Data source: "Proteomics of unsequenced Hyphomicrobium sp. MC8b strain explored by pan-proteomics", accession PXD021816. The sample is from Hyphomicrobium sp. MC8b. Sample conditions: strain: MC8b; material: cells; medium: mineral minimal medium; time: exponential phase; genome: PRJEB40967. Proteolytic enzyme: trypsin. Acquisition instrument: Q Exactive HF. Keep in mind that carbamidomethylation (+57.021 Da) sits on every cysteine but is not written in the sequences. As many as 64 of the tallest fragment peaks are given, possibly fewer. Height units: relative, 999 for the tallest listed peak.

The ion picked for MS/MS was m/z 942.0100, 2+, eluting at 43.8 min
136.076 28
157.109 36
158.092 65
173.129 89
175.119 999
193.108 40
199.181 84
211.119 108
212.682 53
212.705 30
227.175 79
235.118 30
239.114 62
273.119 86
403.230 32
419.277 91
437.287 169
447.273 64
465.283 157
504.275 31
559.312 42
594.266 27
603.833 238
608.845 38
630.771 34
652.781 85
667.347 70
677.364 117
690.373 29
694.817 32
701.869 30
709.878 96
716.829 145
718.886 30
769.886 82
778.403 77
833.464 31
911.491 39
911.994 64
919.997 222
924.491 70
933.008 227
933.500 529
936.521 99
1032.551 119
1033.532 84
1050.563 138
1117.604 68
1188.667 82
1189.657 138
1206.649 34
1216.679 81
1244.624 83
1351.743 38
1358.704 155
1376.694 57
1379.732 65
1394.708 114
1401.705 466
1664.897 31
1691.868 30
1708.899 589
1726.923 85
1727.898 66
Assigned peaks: 136.076 is Imm-Y, 157.109 is y1-H2O, 158.092 is y1-NH3, 175.119 is y1, 199.181 is a2, 211.119 is internal-TH-CO, 227.175 is b2, 235.118 is internal-HP, 239.114 is internal-TH, 273.119 is y2-NH3, 403.230 is y3, 437.287 is a4, 447.273 is b4-H2O, 465.283 is b4, 504.275 is y4, 559.312 is b10^2, 603.833 is y10^2, 608.845 is b11^2, 667.347 is y5, 677.364 is b6, 690.373 is b12^2, 709.878 is y12^2, 769.886 is y13-NH3^2, 778.403 is y13^2, 833.464 is b7, 933.008 is p-H2O^2, 933.500 is p-NH3^2, 936.521 is y8, 1032.551 is y9-H2O, 1033.532 is y9-NH3, 1050.563 is y9, 1117.604 is b10, 1188.667 is y10-H2O, 1206.649 is y10, 1216.679 is b11, 1351.743 is a12, 1379.732 is b12, 1401.705 is y12-NH3, 1691.868 is b15-NH3, 1708.899 is b15
Assignment: LLTHPDRNGIVYTLDR
Confidence: almost certain, 99%
Runners-up: none in contention
Explained intensity: 75%
Bonds covered: 11 of 15
Order taken from the database: P5-D6, G9-I10, L14-D15